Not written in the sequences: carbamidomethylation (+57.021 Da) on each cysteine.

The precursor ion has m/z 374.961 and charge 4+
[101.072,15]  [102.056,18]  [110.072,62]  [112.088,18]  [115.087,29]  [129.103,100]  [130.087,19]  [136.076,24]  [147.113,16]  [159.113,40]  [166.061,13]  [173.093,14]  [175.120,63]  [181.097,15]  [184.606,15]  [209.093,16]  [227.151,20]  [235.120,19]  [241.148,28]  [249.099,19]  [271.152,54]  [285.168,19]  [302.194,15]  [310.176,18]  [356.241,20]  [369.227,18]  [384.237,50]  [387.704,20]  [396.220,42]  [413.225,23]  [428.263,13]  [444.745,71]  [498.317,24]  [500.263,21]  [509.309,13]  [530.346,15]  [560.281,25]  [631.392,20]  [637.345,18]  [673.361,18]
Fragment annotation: 175.120 (y1+ +R); 369.227 (y3+ +PP); 396.220 (y6++ +HER); 444.745 (y7++ +P); 271.152 (b3+ +GGR); 384.237 (b4+ +L); 241.148 (b5++ +P); 637.345 (y5-NH3+); 387.704 (y6-NH3++); 500.263 (y8-NH3++); 413.225 (b8-H2O++); 356.241 (a4+); 235.120 (internal PH); 101.072 (imm(Q)); 102.056 (imm(E)); 110.072 (imm(H)); 112.088 (imm(R-NH3))
Leading candidate: GGRLPQPHERPPR (99%)
Backbone bonds with an ion: 7 of 12
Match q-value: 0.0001
Taxon: Neurospora crassa
Residues whose order the peaks leave open: G1-R3, H8-R10

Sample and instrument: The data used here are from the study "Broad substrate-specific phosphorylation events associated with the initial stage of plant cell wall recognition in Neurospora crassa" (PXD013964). The sample under study is from Neurospora crassa. The sample: strain: FGSC 2489; genotype: wild type; medium: Vogel's salts, pre-grown on 2% sucrose; treatment: D-xylose; dose: 2 mM; time: 2 minute. Proteins were digested with trypsin. MS instrument: Q Exactive.